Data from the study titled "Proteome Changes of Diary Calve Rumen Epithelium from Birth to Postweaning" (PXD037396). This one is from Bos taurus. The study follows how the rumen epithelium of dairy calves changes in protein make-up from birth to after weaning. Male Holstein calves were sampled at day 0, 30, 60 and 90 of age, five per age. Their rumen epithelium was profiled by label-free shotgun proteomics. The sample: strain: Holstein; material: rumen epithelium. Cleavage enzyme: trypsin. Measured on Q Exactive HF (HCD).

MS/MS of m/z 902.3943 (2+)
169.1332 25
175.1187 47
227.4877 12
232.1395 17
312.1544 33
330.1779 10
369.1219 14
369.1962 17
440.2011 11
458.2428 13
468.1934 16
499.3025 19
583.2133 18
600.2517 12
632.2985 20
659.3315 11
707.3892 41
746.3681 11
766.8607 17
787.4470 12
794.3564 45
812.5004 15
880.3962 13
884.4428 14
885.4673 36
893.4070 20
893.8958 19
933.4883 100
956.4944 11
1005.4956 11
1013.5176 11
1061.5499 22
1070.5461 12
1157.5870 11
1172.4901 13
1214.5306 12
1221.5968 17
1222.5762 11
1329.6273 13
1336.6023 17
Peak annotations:
175.1187 → y1 +R
232.1395 → y2 +G
499.3025 → y5 +PVA
659.3315 → y6 +C[Carbamidomethyl]
746.3681 → y7 +S
956.4944 → y9 +PL
1013.5176 → y10 +G
1070.5461 → y11 +G
1157.5870 → y12 +S
1329.6273 → y14 +GD
Proposed peptide: DAC[Carbamidomethyl]QGDSGGPLSC[Carbamidomethyl]PVAGR - 99%
Theoretical neutral mass: 1802.7676 Da
Precursor error: +3.6 ppm
Explained intensity: 20%
Bond coverage: 10 of 17
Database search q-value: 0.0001
From protein: tryptase (PRSS8, A0AAA9TPD0)
Residues: 235-252
Protein's organism: Bos taurus
Order taken from the database: D1-Q4, G5-D6, P10-L11, P14-A16